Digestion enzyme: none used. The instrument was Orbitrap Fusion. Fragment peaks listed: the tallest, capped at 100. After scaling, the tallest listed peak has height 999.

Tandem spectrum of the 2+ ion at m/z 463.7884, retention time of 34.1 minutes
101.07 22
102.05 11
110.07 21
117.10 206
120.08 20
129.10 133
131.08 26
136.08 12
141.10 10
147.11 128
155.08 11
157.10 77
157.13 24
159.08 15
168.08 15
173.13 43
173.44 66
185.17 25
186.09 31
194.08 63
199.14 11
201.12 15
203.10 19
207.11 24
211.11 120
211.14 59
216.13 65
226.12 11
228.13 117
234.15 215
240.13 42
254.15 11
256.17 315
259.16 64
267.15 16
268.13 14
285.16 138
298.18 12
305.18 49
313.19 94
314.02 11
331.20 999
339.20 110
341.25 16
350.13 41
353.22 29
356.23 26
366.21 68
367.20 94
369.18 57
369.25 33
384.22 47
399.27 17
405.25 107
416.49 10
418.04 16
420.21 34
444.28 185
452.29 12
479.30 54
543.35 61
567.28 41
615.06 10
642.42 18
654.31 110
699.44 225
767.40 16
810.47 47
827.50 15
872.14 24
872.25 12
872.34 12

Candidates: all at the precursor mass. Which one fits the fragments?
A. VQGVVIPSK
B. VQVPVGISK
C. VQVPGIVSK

A

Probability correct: 99%
Peaks accounted for: 331.20 -> y3, 256.17 -> GVV internal, 699.44 -> y7, 234.15 -> y2, 444.28 -> y4, 285.16 -> b3, 129.10 -> y1-H2O, 147.11 -> y1, 211.11 -> b2-NH3, 228.13 -> b2, 405.25 -> y8-H2O++, 367.20 -> b4-NH3, 313.19 -> y3-H2O, 157.10 -> GV internal, 366.21 -> b4-H2O, 216.13 -> y2-H2O, 543.35 -> y5, 211.14 -> IP internal, 810.47 -> y8-NH3, 384.22 -> b4, 369.25 -> GVVI internal, 186.09 -> QG internal, 356.23 -> a4, 101.07 -> imm(Q), 642.42 -> y6, 267.15 -> b3-H2O, 827.50 -> y8, 268.13 -> b3-NH3, 298.18 -> IPS internal, 199.14 -> VV internal